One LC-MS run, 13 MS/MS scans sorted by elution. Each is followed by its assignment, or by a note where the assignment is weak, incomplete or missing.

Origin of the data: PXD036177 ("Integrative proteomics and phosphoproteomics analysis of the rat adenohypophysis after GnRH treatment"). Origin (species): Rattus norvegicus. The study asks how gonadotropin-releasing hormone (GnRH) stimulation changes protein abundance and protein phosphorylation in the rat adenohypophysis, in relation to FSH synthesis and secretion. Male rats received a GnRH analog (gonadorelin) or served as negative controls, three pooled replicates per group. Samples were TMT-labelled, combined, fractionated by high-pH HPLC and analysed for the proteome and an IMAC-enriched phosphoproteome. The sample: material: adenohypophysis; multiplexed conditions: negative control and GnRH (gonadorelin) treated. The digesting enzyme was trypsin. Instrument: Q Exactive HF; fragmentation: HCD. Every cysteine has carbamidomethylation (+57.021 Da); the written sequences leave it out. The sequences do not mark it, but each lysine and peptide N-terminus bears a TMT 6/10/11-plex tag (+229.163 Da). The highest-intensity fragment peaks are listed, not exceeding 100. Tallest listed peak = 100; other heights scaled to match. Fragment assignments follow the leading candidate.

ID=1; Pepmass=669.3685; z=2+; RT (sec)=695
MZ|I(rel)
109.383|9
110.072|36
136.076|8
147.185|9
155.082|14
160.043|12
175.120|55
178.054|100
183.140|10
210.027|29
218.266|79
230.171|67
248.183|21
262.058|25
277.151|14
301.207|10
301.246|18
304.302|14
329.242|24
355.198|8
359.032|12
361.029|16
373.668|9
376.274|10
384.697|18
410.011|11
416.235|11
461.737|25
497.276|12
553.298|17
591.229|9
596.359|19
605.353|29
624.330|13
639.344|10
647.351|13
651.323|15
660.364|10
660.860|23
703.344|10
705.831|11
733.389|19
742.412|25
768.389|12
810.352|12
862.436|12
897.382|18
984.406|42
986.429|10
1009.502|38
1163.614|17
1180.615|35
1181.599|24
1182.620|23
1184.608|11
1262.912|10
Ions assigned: 110.07 immonium H; 175.12 y1; 230.17 tag ion; 301.25 a1; 329.24 b1; 605.35 b3; 660.36 precursor-18^2+; 660.86 precursor-17^2+; 733.39 y6; 742.41 b4; 862.44 y7; 1009.50 y8; 1163.61 b8
Ranking:
1) VFEHHGQVR (probable)
Calculated monoisotopic mass: 1336.7203 Da
Intensity explained: 32%
Measured neutral mass: 1336.722 Da
Stretches of unproven order: H5-V8
Likely also present: GEHASGPGVSSSSVDCSR (3+), giving 416.24 b2; 553.30 b3; 624.33 b4; 768.39 b6; 897.38 y8; 984.41 y9

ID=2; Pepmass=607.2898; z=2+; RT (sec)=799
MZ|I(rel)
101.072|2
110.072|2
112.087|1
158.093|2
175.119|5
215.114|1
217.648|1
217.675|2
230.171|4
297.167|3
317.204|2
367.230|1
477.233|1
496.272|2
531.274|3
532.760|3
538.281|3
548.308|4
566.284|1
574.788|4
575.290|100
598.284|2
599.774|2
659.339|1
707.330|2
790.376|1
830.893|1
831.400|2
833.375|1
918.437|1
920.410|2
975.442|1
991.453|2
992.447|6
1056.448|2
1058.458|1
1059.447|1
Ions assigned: 101.07 immonium Q; 112.09 immonium R-17; 158.09 y1-17; 175.12 y1; 215.11 y2-17; 230.17 tag ion; 317.20 b1; 477.23 b2; 548.31 a3; 575.29 precursor-64^2+; 598.28 precursor-18^2+; 707.33 b4; 790.38 b5-64; 833.38 y7-64; 918.44 b6-64
Ranking:
1) SCVMM[+15.9949]QGR (likely)
2) SCVM[+15.9949]MQGR (unlikely)
Positional isomers that this scan does not fully resolve.
Measured neutral mass: 1212.565 Da

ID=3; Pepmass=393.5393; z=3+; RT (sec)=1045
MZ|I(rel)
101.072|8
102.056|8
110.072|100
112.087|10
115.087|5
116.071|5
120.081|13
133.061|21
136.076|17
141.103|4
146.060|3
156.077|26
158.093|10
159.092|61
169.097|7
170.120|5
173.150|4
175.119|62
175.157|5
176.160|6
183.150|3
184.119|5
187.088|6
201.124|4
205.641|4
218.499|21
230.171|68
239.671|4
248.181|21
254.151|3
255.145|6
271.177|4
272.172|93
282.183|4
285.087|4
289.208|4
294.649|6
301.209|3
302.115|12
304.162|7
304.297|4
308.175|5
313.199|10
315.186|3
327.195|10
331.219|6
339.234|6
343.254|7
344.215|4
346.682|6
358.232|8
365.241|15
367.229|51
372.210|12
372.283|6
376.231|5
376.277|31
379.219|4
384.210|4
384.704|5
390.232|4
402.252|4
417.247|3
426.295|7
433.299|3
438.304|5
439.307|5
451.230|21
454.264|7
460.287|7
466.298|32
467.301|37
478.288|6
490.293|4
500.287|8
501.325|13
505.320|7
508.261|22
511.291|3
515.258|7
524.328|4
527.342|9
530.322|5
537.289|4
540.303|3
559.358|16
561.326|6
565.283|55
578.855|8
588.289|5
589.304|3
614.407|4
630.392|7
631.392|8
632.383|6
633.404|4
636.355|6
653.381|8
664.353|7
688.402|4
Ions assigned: 101.07 immonium Q; 112.09 immonium R-17; 136.08 immonium Y; 158.09 y1-17; 175.12 y1; 230.17 tag ion; 255.15 y2-17; 272.17 y2; 365.24 a1; 508.26 b2; 515.26 y4; 537.29 a3; 565.28 b3; 636.36 a4; 664.35 b4
Ranking:
1) YDGVQDPR (probable)
Calculated monoisotopic mass: 1177.5930 Da
Intensity explained: 31%
Measured neutral mass: 1177.596 Da
Stretches of unproven order: Y1-D2, Q5-D6

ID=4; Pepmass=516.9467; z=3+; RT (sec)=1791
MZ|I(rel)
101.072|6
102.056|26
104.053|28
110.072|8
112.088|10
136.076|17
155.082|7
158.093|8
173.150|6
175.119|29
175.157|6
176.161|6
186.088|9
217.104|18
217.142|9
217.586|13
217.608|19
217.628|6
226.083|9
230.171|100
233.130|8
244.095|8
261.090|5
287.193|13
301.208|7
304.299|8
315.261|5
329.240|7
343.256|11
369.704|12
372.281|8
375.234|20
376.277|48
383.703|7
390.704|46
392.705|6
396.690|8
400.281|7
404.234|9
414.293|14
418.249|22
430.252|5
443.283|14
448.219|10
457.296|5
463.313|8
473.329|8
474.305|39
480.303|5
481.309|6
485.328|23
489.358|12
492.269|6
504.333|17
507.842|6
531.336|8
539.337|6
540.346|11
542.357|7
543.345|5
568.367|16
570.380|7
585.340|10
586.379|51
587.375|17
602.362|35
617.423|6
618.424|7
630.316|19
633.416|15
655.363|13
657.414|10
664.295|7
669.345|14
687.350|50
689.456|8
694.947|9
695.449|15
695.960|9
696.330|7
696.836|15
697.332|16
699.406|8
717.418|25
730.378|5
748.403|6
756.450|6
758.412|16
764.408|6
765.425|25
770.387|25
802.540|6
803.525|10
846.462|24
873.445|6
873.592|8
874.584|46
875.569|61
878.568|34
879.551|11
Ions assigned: 101.07 immonium Q; 112.09 immonium R-17; 136.08 immonium Y; 158.09 y1-17; 175.12 y1; 230.17 tag ion; 375.23 y3; 418.25 b2; 474.31 y4; 585.34 y5-17; 602.36 y5; 669.35 b5-18; 687.35 b5; 748.40 y6-17; 765.43 y6
Ranking:
1) TSPDGPYQVSLR (confident)
Calculated monoisotopic mass: 1547.8147 Da
Intensity explained: 26%
Measured neutral mass: 1547.818 Da
Stretches of unproven order: T1-S2, P3-G5, S10-L11

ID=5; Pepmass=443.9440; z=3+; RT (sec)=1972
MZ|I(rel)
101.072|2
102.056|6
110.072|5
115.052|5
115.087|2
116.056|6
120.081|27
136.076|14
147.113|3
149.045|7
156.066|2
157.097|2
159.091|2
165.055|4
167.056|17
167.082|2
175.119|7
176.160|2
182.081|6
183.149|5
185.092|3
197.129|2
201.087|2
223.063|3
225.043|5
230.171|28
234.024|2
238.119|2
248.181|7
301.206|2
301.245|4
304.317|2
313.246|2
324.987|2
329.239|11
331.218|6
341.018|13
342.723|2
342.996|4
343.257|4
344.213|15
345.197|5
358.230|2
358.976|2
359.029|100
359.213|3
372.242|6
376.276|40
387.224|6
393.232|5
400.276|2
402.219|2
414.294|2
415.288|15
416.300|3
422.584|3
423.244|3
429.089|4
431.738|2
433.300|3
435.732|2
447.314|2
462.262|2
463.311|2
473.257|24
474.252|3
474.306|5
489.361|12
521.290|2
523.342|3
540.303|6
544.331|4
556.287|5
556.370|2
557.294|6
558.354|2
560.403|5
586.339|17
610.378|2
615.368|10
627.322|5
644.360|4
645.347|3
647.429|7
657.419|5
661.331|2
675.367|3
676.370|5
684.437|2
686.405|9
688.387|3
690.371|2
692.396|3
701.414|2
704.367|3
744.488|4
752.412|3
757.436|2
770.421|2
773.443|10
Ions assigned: 102.06 immonium E; 230.17 tag ion; 344.21 b1; 376.28 y1; 473.26 b2; 489.36 y2; 560.40 y3; 586.34 b3; 647.43 y4; 744.49 y5; 752.41 b5-18; 770.42 b5
Ranking:
1) NELPSAIK (confident)
Calculated monoisotopic mass: 1328.8069 Da
Intensity explained: 25%
Measured neutral mass: 1328.810 Da
Stretches of unproven order: none

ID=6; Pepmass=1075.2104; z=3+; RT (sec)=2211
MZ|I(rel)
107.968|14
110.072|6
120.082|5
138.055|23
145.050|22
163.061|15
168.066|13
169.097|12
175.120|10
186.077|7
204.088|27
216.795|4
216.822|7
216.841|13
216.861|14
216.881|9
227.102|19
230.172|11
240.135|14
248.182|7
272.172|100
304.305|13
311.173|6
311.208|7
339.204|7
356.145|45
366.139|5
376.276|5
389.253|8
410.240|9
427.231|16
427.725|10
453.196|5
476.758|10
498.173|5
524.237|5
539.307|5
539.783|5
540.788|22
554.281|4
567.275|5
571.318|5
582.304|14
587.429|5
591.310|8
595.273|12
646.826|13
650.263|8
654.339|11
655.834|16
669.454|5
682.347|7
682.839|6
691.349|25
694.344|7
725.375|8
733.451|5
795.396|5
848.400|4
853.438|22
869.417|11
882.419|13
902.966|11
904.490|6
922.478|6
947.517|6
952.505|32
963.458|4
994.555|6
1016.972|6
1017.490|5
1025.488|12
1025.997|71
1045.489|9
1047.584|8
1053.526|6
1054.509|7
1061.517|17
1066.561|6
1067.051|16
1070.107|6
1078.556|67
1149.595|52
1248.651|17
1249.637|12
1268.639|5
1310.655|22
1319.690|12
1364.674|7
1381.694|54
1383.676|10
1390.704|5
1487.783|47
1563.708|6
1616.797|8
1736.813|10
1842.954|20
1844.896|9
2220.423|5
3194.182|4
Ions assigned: 110.07 immonium H; 169.10 internal-AP; 175.12 y1; 227.10 internal-PE; 230.17 tag ion; 240.14 internal-PAA; 339.20 internal-PAAV; 356.15 internal-PEE; 389.25 y3; 410.24 internal-PAAVA; 427.23 internal-AQVQ; 453.20 internal-PEEP; 476.76 b7^2+; 524.24 internal-PEEPA; 539.31 b3; 539.78 y9^2+; 540.79 b8^2+; 582.30 b9-18^2+; 591.31 b9^2+; 595.27 internal-PEEPAA; 646.83 b10-18^2+; 654.34 b4; 655.83 b10^2+; 682.35 b11-18^2+; 682.84 b11-17^2+; 691.35 b11^2+; 725.38 b5; 795.40 y6; 853.44 b6; 882.42 y7; 952.51 b7; 1061.52 y9-17; 1078.56 y9; 1149.60 y10; 1248.65 y11; 1310.66 b10; 1319.69 y12; 1364.67 b11-17; 1381.69 b11; 1487.78 y14; 1616.80 y15; 1736.81 b14; 1842.95 y17
Ranking:
1) THADAQVQTEAPEEPAAVAPVSQYDTLR (confident)
Calculated monoisotopic mass: 3222.5996 Da
Intensity explained: 53%
Measured neutral mass: 3222.609 Da
Stretches of unproven order: T1-A3, P12-E13, P15-A16, P20-V21, Q23-D25, T26-L27

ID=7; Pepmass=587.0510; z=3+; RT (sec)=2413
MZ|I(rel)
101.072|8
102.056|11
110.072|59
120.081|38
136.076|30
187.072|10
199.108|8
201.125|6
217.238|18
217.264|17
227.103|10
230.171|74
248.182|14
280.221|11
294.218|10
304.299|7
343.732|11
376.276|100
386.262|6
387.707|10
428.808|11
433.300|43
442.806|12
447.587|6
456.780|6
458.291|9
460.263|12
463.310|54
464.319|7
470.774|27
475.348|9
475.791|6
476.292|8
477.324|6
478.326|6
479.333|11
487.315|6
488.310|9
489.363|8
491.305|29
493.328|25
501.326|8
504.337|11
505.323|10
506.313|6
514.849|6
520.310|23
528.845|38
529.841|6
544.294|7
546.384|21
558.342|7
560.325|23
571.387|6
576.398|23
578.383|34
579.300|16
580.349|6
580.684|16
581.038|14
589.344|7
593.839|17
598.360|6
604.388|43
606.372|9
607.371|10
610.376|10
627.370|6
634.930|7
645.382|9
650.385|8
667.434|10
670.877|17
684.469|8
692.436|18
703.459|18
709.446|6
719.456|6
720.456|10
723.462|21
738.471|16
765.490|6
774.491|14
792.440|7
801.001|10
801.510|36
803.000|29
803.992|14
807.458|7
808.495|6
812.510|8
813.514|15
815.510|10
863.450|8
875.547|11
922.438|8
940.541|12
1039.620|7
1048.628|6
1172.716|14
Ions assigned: 230.17 tag ion; 294.22 b1^2+; 376.28 y1; 386.26 b3^2+; 442.81 b4^2+; 491.31 y2; 493.33 b5^2+; 528.85 b6^2+; 578.38 b7^2+; 581.04 precursor-18^3+; 604.39 y3; 634.93 b8^2+; 692.44 b9^2+; 703.46 y4; 774.49 y5; 875.55 y6; 1172.72 y9
Ranking:
1) KPSLTAVIDK (confident)
Calculated monoisotopic mass: 1758.1224 Da
Intensity explained: 30%
Measured neutral mass: 1758.131 Da
Stretches of unproven order: P2-S3
Likely also present: RTQVPEVFLSK (3+), giving 463.31 y2; 576.40 y3; 723.46 y4; 940.54 b6; 1039.62 b7; 1048.63 y7

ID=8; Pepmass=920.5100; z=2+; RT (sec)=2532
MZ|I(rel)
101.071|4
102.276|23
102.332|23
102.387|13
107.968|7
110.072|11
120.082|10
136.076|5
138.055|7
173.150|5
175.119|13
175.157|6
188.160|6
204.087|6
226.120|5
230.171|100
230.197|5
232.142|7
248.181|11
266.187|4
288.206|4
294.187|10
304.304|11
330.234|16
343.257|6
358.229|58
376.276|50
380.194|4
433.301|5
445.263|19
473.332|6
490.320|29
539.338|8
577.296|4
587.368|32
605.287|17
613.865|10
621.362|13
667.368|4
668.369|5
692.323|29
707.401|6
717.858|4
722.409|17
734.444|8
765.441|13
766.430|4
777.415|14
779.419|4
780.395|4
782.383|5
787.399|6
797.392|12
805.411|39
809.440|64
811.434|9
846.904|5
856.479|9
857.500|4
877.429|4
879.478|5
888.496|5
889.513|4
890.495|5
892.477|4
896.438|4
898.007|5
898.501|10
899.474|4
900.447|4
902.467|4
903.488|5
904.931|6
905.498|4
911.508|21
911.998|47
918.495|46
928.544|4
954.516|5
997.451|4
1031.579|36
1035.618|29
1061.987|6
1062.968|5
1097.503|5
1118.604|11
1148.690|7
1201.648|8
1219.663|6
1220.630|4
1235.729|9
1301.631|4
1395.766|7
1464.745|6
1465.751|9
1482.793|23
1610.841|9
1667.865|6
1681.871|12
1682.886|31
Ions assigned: 101.07 immonium Q; 230.17 tag ion; 330.23 a1; 358.23 b1; 376.28 y1; 445.26 b2; 490.32 y2; 577.30 a3; 605.29 b3; 621.36 y3; 692.32 b4; 722.41 y4; 777.42 a5; 787.40 b5-18; 805.41 b5; 809.44 y5; 890.50 a6; 905.50 y6-17; 911.51 precursor-18^2+; 912.00 precursor-17^2+; 918.50 b6; 1031.58 b7; 1035.62 y7; 1118.60 b8; 1148.69 y8; 1201.65 b9-18; 1219.66 b9; 1235.73 y9; 1395.77 y10; 1464.75 b11; 1465.75 y11-17; 1482.79 y11
Ranking:
1) QSCSILISTMNK (confident)
Calculated monoisotopic mass: 1839.0000 Da
Intensity explained: 59%
Measured neutral mass: 1839.005 Da
Stretches of unproven order: none

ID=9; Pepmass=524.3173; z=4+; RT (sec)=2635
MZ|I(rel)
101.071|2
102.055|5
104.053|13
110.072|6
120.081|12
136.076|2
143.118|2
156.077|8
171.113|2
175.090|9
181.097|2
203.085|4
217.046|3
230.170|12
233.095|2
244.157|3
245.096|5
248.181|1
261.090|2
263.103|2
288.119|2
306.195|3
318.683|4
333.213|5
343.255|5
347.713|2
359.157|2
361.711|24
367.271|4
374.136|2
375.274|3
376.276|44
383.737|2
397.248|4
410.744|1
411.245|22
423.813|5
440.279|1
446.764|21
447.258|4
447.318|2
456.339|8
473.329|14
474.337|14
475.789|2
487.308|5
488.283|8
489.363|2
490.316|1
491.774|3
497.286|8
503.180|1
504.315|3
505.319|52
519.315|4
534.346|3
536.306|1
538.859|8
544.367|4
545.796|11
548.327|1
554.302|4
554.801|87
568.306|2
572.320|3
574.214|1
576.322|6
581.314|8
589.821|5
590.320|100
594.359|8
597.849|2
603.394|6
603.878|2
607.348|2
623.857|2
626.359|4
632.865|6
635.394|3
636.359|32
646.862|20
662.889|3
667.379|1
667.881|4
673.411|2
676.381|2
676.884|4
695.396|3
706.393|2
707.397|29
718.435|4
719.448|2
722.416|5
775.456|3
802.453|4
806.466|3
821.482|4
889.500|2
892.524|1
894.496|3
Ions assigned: 102.06 immonium E; 120.08 immonium F; 230.17 tag ion; 343.26 b1; 367.27 y2^2+; 376.28 y1; 423.81 y3^2+; 456.34 b2; 474.34 y4^2+; 538.86 y5^2+; 718.44 b4; 775.46 b5; 889.50 b6
Ranking:
1) LIFDGNEETLKK (probable)
Calculated monoisotopic mass: 2093.2341 Da
Intensity explained: 16%
Measured neutral mass: 2093.240 Da
Stretches of unproven order: F3-D4
Likely also present: GLGHQVATDALVAMEK (4+), giving 505.32 y2; 594.36 b4; 636.36 y3; 707.40 y4; 722.42 b5; 806.47 y5; 821.48 b6; 892.52 b7

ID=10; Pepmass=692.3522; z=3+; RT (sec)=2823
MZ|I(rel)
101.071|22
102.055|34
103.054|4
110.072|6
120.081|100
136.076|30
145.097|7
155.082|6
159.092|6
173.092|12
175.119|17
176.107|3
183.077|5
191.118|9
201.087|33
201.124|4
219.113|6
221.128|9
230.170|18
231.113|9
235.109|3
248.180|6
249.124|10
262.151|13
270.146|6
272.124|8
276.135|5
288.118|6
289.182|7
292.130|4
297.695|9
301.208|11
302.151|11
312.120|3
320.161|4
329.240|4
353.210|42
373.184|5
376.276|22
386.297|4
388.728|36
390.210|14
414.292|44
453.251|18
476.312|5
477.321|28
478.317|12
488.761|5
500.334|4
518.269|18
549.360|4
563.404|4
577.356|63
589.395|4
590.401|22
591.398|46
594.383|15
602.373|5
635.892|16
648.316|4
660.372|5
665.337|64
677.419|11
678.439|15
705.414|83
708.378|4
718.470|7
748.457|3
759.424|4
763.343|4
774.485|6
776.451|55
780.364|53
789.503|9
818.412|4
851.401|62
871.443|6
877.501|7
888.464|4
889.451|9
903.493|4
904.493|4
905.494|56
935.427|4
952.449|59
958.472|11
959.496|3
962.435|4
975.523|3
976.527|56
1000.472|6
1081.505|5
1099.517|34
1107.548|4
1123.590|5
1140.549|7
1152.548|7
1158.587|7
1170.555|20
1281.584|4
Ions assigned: 101.07 immonium Q; 102.06 immonium E; 120.08 immonium F; 136.08 immonium Y; 145.10 internal-TA-28; 155.08 internal-TA-18; 173.09 internal-TA; 175.12 y1; 183.08 internal-AE-18; 191.12 internal-AF-28; 201.09 internal-AE; 219.11 internal-AF; 221.13 internal-FT-28; 230.17 tag ion; 231.11 internal-FT-18; 249.12 internal-FT; 262.15 y2; 272.12 internal-AEA; 276.14 internal-FQ; 288.12 internal-TAD; 292.13 internal-YQ; 301.21 b1; 302.15 internal-AFT-18; 320.16 internal-AFT; 373.18 y3-17; 386.30 a2; 390.21 y3; 414.29 b2; 518.27 y4; 549.36 a3; 577.36 b3; 648.32 y5-17; 665.34 y5; 677.42 a4; 705.41 b4; 748.46 a5; 759.42 b5-17; 763.34 y6-17; 776.45 b5; 780.36 y6; 851.40 y7; 877.50 a6; 888.46 b6-17; 905.49 b6; 935.43 y8-17; 952.45 y8; 959.50 b7-17; 976.53 b7; 1081.51 y9-18; 1099.52 y9; 1123.59 b8; 1152.55 y10-18; 1170.56 y10; 1281.58 y11-18
Ranking:
1) ALYQAEAFTADFQQSR (confident)
Calculated monoisotopic mass: 2074.0323 Da
Intensity explained: 71%
Measured neutral mass: 2074.035 Da
Stretches of unproven order: none

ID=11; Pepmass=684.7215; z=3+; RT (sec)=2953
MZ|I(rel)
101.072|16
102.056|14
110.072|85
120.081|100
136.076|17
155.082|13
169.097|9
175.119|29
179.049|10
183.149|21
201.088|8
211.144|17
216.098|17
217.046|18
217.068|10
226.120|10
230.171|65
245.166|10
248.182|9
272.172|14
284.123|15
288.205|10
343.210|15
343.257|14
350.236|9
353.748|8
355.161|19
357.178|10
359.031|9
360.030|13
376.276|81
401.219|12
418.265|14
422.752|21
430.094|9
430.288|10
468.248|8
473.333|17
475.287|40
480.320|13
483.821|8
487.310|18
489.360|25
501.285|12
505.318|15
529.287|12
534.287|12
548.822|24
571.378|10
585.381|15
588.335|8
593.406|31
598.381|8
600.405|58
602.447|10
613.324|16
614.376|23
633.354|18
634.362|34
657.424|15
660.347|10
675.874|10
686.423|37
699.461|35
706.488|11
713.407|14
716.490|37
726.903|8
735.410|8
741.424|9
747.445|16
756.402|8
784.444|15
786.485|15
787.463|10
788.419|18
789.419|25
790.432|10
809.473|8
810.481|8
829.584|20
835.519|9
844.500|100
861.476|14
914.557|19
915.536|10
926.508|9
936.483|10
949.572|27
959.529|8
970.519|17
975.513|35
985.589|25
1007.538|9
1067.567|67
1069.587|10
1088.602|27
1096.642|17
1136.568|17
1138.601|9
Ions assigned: 101.07 immonium Q; 102.06 immonium E; 175.12 y1; 230.17 tag ion; 272.17 y2; 343.21 y3; 487.31 b3; 529.29 y4; 534.29 y10^2+; 699.46 b5; 713.41 y6; 784.44 y7; 786.49 b6; 914.56 b7; 970.52 y9; 985.59 b8; 1067.57 y10; 1138.60 y11
Ranking:
1) GLSLVSQAPGEALAWAPR (confident)
Calculated monoisotopic mass: 2051.1367 Da
Intensity explained: 21%
Measured neutral mass: 2051.143 Da
Stretches of unproven order: G1-S3, L4-V5, G10-E11, L13-A14
Likely also present: HLIIENFIPLEEK (3+), giving 376.28 y1; 505.32 y2; 634.36 y3; 706.49 b4; 747.45 y4; 835.52 b5; 844.50 y5; 949.57 b6; 1096.64 b7

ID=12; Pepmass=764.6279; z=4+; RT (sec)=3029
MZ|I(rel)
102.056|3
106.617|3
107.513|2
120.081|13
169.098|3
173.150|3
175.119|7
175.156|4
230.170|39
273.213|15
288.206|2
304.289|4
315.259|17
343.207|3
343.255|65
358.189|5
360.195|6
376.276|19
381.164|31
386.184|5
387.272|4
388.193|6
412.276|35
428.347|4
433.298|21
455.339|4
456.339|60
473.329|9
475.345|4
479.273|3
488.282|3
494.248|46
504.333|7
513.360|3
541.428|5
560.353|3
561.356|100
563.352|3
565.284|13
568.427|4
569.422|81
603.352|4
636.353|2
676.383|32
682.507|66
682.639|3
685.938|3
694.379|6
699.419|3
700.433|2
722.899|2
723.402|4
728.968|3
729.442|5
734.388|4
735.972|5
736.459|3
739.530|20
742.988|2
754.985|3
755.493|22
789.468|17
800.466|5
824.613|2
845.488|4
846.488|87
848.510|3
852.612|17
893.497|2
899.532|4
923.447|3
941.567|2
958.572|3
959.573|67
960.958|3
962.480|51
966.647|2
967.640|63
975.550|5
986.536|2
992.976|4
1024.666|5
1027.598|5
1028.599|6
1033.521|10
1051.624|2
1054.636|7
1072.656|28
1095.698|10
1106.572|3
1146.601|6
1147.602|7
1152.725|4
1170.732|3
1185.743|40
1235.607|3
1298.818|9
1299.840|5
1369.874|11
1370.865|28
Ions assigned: 102.06 immonium E; 120.08 immonium F; 230.17 tag ion; 376.28 y1; 479.27 y7-18^2+; 488.28 y7^2+; 513.36 b3; 694.38 y4; 729.44 b5; 789.47 y5-18; 975.55 y7; 1106.57 b8; 1235.61 b9
Ranking:
1) VLATDFDDEFDDEEPLPAIGTCK (probable)
Calculated monoisotopic mass: 3054.4785 Da
Intensity explained: 9%
Measured neutral mass: 3054.482 Da
Stretches of unproven order: V1-A3, T4-D5, F6-D8, F10-L16, P17-I19, G20-C22

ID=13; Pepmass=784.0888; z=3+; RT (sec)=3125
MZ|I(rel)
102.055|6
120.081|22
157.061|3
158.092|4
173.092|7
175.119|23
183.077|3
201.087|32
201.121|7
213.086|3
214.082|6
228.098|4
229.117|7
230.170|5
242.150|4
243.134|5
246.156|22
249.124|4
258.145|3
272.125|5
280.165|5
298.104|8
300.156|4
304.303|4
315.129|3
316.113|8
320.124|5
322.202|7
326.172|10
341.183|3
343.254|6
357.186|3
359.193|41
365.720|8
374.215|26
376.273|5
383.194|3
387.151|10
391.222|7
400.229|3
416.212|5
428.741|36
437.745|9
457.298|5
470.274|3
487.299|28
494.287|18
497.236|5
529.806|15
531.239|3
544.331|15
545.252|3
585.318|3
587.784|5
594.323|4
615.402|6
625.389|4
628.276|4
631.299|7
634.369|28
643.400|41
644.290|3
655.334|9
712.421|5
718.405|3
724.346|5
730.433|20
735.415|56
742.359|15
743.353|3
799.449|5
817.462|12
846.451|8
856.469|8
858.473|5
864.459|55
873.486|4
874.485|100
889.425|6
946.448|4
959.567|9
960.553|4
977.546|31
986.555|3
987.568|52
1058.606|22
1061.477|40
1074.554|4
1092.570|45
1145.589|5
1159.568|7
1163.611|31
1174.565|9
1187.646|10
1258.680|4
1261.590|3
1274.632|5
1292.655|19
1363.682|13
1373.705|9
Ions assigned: 102.06 immonium E; 120.08 immonium F; 158.09 y1-17; 173.09 internal-AE-28; 175.12 y1; 183.08 internal-AE-18; 201.09 internal-AE; 229.12 internal-DL; 230.17 tag ion; 242.15 internal-LQ; 243.13 internal-LE; 246.16 y2; 249.12 internal-TF; 258.15 internal-SGL; 272.13 internal-AEA; 298.10 internal-EAD-18; 300.16 internal-ADL; 316.11 internal-EAD; 343.25 b1; 357.19 y3-17; 374.22 y3; 387.15 internal-AEAD; 457.30 b2; 470.27 y4-17; 487.30 y4; 544.33 b3; 615.40 a4; 625.39 b4-18; 634.37 y5; 643.40 b4; 712.42 b5-18; 730.43 b5; 735.42 y6; 799.45 b6-18; 817.46 b6; 846.45 y7-18; 856.47 b7-18; 864.46 y7; 874.49 b7; 959.57 a8; 977.55 y8; 987.57 b8; 1058.61 b9; 1074.55 y9-18; 1092.57 y9; 1145.59 y10-18; 1163.61 y10; 1187.65 b10; 1258.68 b11; 1274.63 y11-18; 1292.66 y11; 1363.68 y12; 1373.71 b12
Ranking:
1) INSVSSGLAEADLETFLQAR (confident)
Calculated monoisotopic mass: 2349.2379 Da
Intensity explained: 70%
Measured neutral mass: 2349.245 Da
Stretches of unproven order: none